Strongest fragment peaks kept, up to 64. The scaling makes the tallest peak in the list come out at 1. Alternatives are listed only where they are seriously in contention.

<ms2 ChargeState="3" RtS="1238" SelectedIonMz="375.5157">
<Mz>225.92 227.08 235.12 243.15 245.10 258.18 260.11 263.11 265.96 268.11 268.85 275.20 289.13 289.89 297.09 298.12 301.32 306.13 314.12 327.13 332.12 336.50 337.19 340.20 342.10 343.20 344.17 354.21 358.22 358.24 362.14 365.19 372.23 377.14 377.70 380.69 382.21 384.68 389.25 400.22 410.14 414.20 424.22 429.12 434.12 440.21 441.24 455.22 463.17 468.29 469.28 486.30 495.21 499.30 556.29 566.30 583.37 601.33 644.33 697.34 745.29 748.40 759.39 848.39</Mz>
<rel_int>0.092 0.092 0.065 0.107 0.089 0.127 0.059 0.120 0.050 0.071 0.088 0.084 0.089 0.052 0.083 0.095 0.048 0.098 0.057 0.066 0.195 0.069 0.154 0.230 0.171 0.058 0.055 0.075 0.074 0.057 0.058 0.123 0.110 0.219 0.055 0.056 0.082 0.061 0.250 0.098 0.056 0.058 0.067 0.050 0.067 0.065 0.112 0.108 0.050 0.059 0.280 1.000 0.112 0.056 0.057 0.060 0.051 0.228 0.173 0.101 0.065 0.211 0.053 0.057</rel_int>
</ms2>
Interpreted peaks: 389.25 y3 +NKK, 486.30 y4 +P, 601.33 y5 +D, 748.40 y6 +F, 263.11 b2 +FD, 377.14 b3 +N, 258.18 y2-NH3, 372.23 y3-NH3, 468.29 y4-H2O, 469.28 y4-NH3, 327.13 internal-DPN, 340.20 internal-PNK
Peptide matches:
  FDNFDPNKK	very likely, 95%
PTMs: none
Error: -4.0 ppm
Cleavages seen: 5 of 8
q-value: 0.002
Species: Amphora coffeiformis
Measured neutral mass: 1123.525 Da
Stretches of unproven order: F1-D2, N7-K9

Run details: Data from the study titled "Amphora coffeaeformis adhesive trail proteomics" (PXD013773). The analysed material came from Amphora coffeiformis. Sample details: material: adhesive trail material; extract: purified HMW component; treatment: anhydrous HF; method: Impact HD QTOF, 60 min gradient. The protease here was trypsin.